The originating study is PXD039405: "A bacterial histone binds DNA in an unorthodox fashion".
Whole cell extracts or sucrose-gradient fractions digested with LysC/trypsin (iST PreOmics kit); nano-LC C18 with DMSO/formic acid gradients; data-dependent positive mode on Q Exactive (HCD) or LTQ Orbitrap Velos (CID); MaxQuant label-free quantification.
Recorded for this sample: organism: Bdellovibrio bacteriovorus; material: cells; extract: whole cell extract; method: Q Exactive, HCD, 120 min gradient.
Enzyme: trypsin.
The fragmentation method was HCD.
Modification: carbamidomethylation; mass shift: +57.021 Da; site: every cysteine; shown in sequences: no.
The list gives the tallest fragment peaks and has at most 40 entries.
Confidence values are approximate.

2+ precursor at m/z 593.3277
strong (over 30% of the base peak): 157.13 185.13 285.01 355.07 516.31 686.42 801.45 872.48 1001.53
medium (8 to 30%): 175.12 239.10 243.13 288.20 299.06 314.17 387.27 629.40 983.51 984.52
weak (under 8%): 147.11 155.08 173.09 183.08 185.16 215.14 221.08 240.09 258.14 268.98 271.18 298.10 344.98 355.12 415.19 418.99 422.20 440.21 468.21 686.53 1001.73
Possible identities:
  ALEADGIEVIR (confidence 0.99)
Formula: C51H88N14O18; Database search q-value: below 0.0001; Source protein: Hydrolase (B9G79_16270, A0A1Z3NC06); Neutral mass: 1184.641 Da
Identified fragments:
175.12	y1
288.20	y2
387.27	y3
516.31	y4
629.40	y5
686.42	y6
801.45	y7
872.48	y8
1001.53	y9
185.13	b2
314.17	b3
271.18	y2-NH3
983.51	y9-H2O
157.13	a2
215.14	LE-CO internal
243.13	LE internal
984.52	y9-H2O 13C